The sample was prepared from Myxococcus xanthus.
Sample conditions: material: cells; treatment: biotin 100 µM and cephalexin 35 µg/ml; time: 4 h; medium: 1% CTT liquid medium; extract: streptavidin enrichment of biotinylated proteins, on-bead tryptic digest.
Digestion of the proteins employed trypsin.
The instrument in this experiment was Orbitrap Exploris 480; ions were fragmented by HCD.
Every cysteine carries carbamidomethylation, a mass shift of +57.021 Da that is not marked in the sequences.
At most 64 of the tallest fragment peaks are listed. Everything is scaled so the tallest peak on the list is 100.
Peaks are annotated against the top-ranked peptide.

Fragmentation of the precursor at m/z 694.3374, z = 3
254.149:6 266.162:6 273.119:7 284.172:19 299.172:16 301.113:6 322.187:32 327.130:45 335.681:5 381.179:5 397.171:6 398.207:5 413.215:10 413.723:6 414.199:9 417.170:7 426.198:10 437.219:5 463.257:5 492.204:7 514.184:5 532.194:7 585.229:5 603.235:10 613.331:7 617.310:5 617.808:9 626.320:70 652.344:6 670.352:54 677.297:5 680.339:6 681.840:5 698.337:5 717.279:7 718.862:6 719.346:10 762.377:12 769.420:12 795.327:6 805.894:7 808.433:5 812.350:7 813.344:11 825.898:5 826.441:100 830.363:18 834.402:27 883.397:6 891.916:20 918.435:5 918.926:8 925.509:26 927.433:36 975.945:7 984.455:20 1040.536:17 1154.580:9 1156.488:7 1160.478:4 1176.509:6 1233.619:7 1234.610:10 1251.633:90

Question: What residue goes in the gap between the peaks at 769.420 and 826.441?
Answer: For a gap of 57.021, the match is glycine (G), with residue mass 57.021.

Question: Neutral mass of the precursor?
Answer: The m/z less the proton mass (1.00728), all multiplied by 3, is 2079.990 Da.

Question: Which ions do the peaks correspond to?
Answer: 284.172 is y2, 413.215 is y3, 613.331 is y5, 670.352 is y6, 335.681 is y6^2, 769.420 is y7, 826.441 is y8, 413.723 is y8^2, 925.509 is y9, 463.257 is y9^2, 1040.536 is y10, 1154.580 is y11, 1251.633 is y12, 626.320 is y12^2, 718.862 is y14^2, 762.377 is y15^2, 805.894 is y16^2, 834.402 is y17^2, 891.916 is y18^2, 984.455 is y20^2, 299.172 is b3, 414.199 is b4, 830.363 is b9, 1156.488 is b12, 266.162 is y2-H2O, 652.344 is y6-H2O, 808.433 is y8-H2O, 1233.619 is y12-H2O, 1234.610 is y12-NH3, 617.310 is y12-H2O^2, 617.808 is y12-NH3^2, 681.840 is y13-NH3^2, 883.397 is y18-NH3^2, 918.435 is y19-H2O^2, 918.926 is y19-NH3^2, 975.945 is y20-NH3^2, 397.171 is b4-NH3, 812.350 is b9-H2O, 813.344 is b9-NH3, 273.119 is internal SGQ, 301.113 is internal NAD, 327.130 is internal PND, 426.198 is internal PNDV

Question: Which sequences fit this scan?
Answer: INADGSSGQPNDVGVGSIEHK
How sure: almost certain, 99%